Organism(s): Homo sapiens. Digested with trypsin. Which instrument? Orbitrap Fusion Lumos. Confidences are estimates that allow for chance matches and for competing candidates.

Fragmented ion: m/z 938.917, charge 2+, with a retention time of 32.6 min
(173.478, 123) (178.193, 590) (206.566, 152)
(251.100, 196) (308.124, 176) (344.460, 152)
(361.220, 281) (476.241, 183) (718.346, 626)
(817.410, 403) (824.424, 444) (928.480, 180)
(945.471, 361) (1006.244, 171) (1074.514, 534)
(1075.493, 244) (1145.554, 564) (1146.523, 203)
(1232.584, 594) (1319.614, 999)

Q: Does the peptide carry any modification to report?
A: No.

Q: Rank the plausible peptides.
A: YSSGYSSAEQVNQDVSR
Reliability: 99%
Next best: none

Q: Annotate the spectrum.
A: 361.220 y3, 476.241 y4, 718.346 y6, 817.410 y7, 945.471 y8, 1074.514 y9, 1145.554 y10, 1232.584 y11, 1319.614 y12, 251.100 b2, 308.124 SGY internal

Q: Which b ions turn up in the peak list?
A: b2.

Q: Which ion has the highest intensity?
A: Ion: y12. m/z: 1319.614. Corresponds to the last 12 residues (SSAEQVNQDVSR), charge 1+.